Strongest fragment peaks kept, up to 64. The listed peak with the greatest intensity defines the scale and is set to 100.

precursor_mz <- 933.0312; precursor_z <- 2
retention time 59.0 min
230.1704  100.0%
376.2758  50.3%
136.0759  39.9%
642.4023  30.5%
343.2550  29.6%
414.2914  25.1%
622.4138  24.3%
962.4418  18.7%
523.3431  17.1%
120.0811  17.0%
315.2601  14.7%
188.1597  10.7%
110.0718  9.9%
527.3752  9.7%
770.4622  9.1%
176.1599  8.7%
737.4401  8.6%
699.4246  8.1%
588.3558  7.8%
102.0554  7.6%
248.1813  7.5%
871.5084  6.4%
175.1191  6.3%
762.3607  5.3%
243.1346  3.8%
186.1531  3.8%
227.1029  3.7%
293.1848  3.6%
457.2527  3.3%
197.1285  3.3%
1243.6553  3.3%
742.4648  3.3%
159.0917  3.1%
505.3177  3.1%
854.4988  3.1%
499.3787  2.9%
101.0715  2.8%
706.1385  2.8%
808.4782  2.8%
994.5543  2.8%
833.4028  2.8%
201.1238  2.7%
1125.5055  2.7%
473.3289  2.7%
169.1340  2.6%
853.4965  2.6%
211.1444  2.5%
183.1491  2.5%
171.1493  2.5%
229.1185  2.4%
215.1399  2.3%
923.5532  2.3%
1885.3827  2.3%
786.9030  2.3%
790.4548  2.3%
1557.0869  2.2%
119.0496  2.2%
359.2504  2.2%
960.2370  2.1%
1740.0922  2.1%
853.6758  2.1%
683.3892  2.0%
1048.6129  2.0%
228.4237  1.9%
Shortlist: {"[TMT6plex]-LALDGATWADVFK[TMT6plex]": "firm"}
Mass error: -1.2 ppm; Matched intensity: 65%; Bonds covered: 12 of 12; Source protein: Putative phospholipase B-like 2 (Plbd2, Q3TCN2); Position in protein: 360-372
What each peak is:
230.1704  100.0% (intact tag)
376.2758  50.3% (y1)
136.0759  39.9% (unknown)
642.4023  30.5% (b4)
343.2550  29.6% (b1)
414.2914  25.1% (b2)
622.4138  24.3% (y3)
962.4418  18.7% (unknown)
523.3431  17.1% (y2)
120.0811  17.0% (imm. F)
315.2601  14.7% (a1)
188.1597  10.7% (unknown)
110.0718  9.9% (unknown)
527.3752  9.7% (b3)
770.4622  9.1% (b6)
176.1599  8.7% (unknown)
737.4401  8.6% (y4)
699.4246  8.1% (b5)
588.3558  7.8% (unknown)
102.0554  7.6% (unknown)
248.1813  7.5% (unknown)
871.5084  6.4% (b7)
175.1191  6.3% (unknown)
762.3607  5.3% (unknown)
243.1346  3.8% (unknown)
186.1531  3.8% (unknown)
227.1029  3.7% (unknown)
293.1848  3.6% (unknown)
457.2527  3.3% (unknown)
197.1285  3.3% (unknown)
1243.6553  3.3% (b10)
742.4648  3.3% (a6)
159.0917  3.1% (imm. W)
505.3177  3.1% (unknown)
854.4988  3.1% (unknown)
499.3787  2.9% (a3)
101.0715  2.8% (unknown)
706.1385  2.8% (unknown)
808.4782  2.8% (y5)
994.5543  2.8% (y6)
833.4028  2.8% (unknown)
201.1238  2.7% (int. LD-CO)
1125.5055  2.7% (unknown)
473.3289  2.7% (unknown)
169.1340  2.6% (unknown)
853.4965  2.6% (b7-H2O)
211.1444  2.5% (unknown)
183.1491  2.5% (unknown)
171.1493  2.5% (unknown)
229.1185  2.4% (int. LD)
215.1399  2.3% (unknown)
923.5532  2.3% (unknown)
1885.3827  2.3% (unknown)
786.9030  2.3% (unknown)
790.4548  2.3% (unknown)
1557.0869  2.2% (unknown)
119.0496  2.2% (unknown)
359.2504  2.2% (y1-NH3)
960.2370  2.1% (unknown)
1740.0922  2.1% (unknown)
853.6758  2.1% (unknown)
683.3892  2.0% (unknown)
1048.6129  2.0% (unknown)
228.4237  1.9% (unknown)

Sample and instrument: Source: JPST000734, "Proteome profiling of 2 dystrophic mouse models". Source organism: Mus musculus. The digestion used trypsin. These are HCD spectra acquired on Q Exactive.